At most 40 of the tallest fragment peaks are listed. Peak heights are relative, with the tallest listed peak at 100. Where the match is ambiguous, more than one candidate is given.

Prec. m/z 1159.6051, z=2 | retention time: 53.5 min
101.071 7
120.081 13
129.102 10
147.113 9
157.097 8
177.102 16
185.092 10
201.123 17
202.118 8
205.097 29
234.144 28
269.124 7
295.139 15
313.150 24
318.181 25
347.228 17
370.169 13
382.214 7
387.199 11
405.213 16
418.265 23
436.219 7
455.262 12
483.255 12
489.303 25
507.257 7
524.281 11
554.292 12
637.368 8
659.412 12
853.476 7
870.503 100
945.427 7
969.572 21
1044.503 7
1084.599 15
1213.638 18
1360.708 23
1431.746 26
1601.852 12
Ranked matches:
1) GM[+15.9949]LSPSKGIAFEDVPNGLAALSK 85%
2) GMLSP[+15.9949]SKGIAFEDVPNGLAALSK 10%
Elemental formula: C102H168N26O33S | Calculated monoisotopic mass: 2317.1988 Da | Error: -1.4 ppm | Explained intensity: 63% | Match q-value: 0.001
Fragment assignments for the first candidate: 120.081 = imm F, 129.102 = y1-H2O, 147.113 = y1, 157.097 = int SP-CO, 185.092 = int SP, 201.123 = int LS, 234.144 = y2, 269.124 = int PNG, 347.228 = y3, 418.265 = y4, 489.303 = y5, 524.281 = int PNGLAA, 659.412 = y7, 853.476 = y9-NH3, 870.503 = y9, 969.572 = y10, 1084.599 = y11, 1213.638 = y12, 1360.708 = y13, 1431.746 = y14, 1601.852 = y16

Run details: Sample source (organism): Prorocentrum donghaiense. Enzymatic digestion was performed using trypsin. Mass spectrometer: Q Exactive HF. Fragmentation method: HCD.